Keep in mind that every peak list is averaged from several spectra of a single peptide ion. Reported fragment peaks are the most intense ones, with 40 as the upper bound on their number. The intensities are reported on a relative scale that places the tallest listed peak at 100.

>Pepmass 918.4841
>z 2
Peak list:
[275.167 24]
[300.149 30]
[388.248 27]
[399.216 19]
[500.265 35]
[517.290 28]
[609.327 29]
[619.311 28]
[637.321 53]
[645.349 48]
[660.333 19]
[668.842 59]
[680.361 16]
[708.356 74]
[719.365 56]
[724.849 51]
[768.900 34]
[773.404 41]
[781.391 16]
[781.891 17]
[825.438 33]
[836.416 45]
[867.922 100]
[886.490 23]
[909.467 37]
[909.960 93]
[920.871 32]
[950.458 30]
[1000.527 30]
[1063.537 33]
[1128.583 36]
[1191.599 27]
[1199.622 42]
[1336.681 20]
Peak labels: 275.167: y2, 300.149: b3, 388.248: y3, 399.216: b4, 500.265: b5, 517.290: y4, 609.327: a6, 619.311: b6-18, 637.321: b6, 645.349: y5, 660.333: b12(2+), 668.842: y11(2+), 680.361: a7, 708.356: b7, 719.365: y12(2+), 724.849: b13(2+), 768.900: y13(2+), 773.404: y6, 781.391: b14(2+), 781.891: b14(2+) M+1, 825.438: y14(2+), 836.416: b8, 886.490: y7, 909.467: parent-18(2+), 909.960: parent-17(2+), 950.458: b9, 1000.527: y8, 1063.537: b10, 1128.583: y9, 1191.599: b11, 1199.622: y10, 1336.681: y11
Sequences that fit:
1) GEIVTHAQNLQQELQK (confidence 0.99)
Mods: none
Formula: C78H130N24O27
Calculated monoisotopic mass: 1834.9537 Da
Bonds covered: 13 of 15
Order not fixed by the main ion series: G1-E2, Q15-K16

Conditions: Sample origin: Zea mays. How were the ions fragmented? By CID.